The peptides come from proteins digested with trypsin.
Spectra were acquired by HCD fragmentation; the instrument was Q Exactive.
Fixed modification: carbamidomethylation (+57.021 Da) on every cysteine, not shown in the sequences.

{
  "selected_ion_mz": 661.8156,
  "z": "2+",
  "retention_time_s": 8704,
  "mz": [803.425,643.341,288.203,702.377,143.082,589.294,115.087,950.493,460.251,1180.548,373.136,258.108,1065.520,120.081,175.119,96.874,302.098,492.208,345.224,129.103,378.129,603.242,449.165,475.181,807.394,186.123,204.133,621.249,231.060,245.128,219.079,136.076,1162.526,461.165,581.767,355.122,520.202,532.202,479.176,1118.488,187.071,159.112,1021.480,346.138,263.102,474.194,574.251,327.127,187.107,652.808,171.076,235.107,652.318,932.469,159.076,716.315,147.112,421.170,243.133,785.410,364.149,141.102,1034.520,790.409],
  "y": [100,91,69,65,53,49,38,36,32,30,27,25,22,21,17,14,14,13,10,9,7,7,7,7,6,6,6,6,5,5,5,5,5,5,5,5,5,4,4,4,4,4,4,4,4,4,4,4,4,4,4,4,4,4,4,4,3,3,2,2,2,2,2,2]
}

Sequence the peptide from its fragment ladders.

Precursor m/z = 661.8156, charge = 2+, neutral mass = 1321.617 Da.

y-ion ladder, read starting at the C-terminus, from H2O plus a proton (19.018):
y1 175.119: +156.101 = R
y2 288.203: +113.084 = L/I
y4 460.251: +172.048 = possibly D + G (order not shown)
y5 589.294: +129.043 = E
y6 702.377: +113.083 = L/I
y7 803.425: +101.048 = T
y8 950.493: +147.068 = F
y9 1065.520: +115.027 = D
y10 1180.548: +115.028 = D
Difference between MH+ and the last y ion: 142.08 = a gap consistent with A + A

Stepping through the b ions from the N-terminus, beginning from a proton (1.007):
b2 143.082: +142.075 = a gap consistent with A + A
b3 258.108: +115.026 = D
b4 373.136: +115.028 = D
b5 520.202: +147.066 = F
b6 621.249: +101.047 = T

Reading, N- to C-terminus: {142.075}DDFTLE{172.048}LR (unresolved stretches are given as masses). Each L may be isoleucine.

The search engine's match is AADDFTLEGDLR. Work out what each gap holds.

AA accounts for the 142.075 gap (calc. 142.074).
GD accounts for the 172.048 gap (calc. 172.048).
Calculated mass 1321.615 Da; observed 1321.617 Da.

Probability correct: 99%
Identified fragments: [(115.087, "a2"), (120.081, "immonium F"), (143.082, "b2"), (159.076, "int. AD-CO"), (175.119, "y1"), (187.071, "int. AD"), (231.060, "int. DD"), (235.107, "int. DF-CO"), (243.133, "int. LE"), (258.108, "b3"), (263.102, "int. DF"), (288.203, "y2"), (302.098, "int. ADD"), (346.138, "int. DFT-H2O"), (355.122, "b4-H2O"), (364.149, "int. DFT"), (373.136, "b4"), (378.129, "int. DDF"), (449.165, "int. ADDF"), (460.251, "y4"), (479.176, "int. DDFT"), (492.208, "a5"), (520.202, "b5"), (581.767, "y10-H2O²⁺"), (589.294, "y5"), (603.242, "b6-H2O"), (621.249, "b6"), (652.808, "precursor-H2O²⁺"), (702.377, "y6"), (785.410, "y7-H2O"), (803.425, "y7"), (950.493, "y8"), (1065.520, "y9"), (1162.526, "y10-H2O"), (1180.548, "y10")]